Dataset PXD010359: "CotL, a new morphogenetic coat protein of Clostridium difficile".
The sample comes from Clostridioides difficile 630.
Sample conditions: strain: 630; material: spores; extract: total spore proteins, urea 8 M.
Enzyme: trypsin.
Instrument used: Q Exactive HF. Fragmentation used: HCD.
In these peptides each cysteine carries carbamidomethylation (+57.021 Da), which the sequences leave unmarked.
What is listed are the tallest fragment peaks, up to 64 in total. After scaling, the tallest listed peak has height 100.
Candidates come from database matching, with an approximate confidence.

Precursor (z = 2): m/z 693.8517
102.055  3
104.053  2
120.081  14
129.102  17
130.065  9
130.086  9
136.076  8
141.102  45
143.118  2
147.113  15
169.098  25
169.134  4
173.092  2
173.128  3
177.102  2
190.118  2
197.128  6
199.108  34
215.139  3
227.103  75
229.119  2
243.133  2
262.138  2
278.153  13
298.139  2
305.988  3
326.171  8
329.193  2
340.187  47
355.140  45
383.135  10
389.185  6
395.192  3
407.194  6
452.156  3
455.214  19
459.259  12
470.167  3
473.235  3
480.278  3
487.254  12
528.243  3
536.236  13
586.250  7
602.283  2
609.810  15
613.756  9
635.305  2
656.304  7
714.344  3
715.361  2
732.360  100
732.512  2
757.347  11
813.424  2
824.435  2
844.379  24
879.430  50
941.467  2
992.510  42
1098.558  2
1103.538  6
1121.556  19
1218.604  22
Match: PAPELFPVEEMK
Match confidence: confident
Other candidates: n/a
PTMs: none | Calculated mass: 1385.6901 Da | Precursor error: -0.9 ppm | Explained intensity: 78% | Cleavages seen: 10 of 11 | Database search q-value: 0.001 | Neutral mass: 1385.689 Da | Order not fixed by the main ion series: P1-A2
Marked peaks:
y6+	732.360
PE internal	227.103
y7+	879.430
PEL internal	340.187
a2+	141.102
y8+	992.510
PE-CO internal	199.108
b2+	169.098
y10+	1218.604
PVEE internal	455.214
y9+	1121.556
y1-H2O+	129.102
y10++	609.810
y1+	147.113
imm. F	120.081
y2+	278.153
y4+	536.236
PELF internal	487.254
y1-NH3+	130.086
PVE internal	326.171
PVEEM internal	586.250
y3-H2O+	389.185
y9-H2O+	1103.538
PV internal	197.128
y3+	407.194
PV-CO internal	169.134
imm. E	102.055
b4+	395.192
EL-CO internal	215.139
y6-H2O+	714.344
VE internal	229.119
APE internal	298.139
imm. M	104.053
y5+	635.305
EL internal	243.133